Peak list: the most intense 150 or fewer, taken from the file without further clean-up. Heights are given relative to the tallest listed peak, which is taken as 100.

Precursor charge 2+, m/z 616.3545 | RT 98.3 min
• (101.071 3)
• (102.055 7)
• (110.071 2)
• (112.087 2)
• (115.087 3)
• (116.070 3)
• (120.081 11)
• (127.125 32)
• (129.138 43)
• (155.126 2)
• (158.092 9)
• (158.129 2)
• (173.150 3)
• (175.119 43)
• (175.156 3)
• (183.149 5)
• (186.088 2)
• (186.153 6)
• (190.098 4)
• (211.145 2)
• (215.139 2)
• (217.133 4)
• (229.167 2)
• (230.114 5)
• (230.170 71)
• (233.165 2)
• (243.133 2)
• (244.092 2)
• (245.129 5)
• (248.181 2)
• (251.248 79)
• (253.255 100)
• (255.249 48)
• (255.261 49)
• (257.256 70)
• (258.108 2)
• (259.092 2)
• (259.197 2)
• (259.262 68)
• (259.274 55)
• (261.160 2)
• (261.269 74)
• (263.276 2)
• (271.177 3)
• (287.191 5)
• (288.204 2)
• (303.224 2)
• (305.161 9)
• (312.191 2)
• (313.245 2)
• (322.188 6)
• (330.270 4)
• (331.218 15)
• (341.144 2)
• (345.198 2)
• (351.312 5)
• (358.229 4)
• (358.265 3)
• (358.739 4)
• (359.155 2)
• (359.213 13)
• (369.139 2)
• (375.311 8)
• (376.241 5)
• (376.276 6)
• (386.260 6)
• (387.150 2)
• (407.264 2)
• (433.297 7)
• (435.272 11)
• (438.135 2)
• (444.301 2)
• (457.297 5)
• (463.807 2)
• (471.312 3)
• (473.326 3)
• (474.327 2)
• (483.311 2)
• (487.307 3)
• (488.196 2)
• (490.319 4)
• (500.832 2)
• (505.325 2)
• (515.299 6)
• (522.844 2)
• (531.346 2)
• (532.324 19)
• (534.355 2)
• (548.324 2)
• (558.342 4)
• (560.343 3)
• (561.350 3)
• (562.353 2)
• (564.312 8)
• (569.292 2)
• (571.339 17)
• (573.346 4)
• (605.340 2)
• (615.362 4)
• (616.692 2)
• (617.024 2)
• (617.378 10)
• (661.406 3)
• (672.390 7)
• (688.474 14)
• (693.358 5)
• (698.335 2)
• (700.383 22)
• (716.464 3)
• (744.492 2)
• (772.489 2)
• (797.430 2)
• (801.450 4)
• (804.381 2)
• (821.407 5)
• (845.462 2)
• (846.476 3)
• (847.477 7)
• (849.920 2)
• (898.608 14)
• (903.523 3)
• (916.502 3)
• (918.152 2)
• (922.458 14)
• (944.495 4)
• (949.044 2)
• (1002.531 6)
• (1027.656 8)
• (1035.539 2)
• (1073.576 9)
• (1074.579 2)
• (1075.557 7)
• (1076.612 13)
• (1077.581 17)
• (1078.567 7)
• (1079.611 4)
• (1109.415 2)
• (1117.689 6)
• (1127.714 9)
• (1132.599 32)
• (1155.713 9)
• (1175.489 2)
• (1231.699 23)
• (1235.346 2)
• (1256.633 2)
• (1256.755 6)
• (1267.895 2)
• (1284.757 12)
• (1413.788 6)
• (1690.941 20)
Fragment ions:
102.055: immonium E
112.087: immonium R-NH3
120.081: immonium F
127.125: reporter
129.138: reporter
158.092: y1-NH3
175.119: y1
230.170: intact tag
259.197: a1
271.177: y2-NH3
287.191: b1
288.204: y2
358.265: a2
386.260: b2
435.272: y3
457.297: b3
515.299: y4-NH3
532.324: y4
571.339: b4
672.390: a5
700.383: b5
797.430: b6
944.495: b7
1231.699: prec
Leading candidate: (+229.16)-GVANEPFLR
Match confidence: 90%
Precursor mass error: +1.7 ppm
Intensity explained: 25%
Bond coverage: 8 of 8
Protein's organism: Mytilus galloprovincialis
Precursor neutral mass: 1230.694 Da
Residues whose order the peaks leave open: none
Probable second peptide in the scan: (+229.16)-EK(+229.16)PITQEEIFR (3+, m/z 616.69): y2 322.188, y4 564.312, y5 693.358, y7 922.458, b5 1027.656, y9 1132.599, b6 1155.713, b7 1284.757

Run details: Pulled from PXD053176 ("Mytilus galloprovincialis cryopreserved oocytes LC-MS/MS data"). The analysed material came from Mytilus galloprovincialis. Recorded for this sample: material: oocytes; multiplexed conditions: seawater control, DMSO 1.5 M, ethylene glycol 1.5 M, each cryoprotectant with flash freezing or monitored slow freezing; fraction: 4. The digest was prepared with trypsin. The measurements were made on LTQ Orbitrap Elite.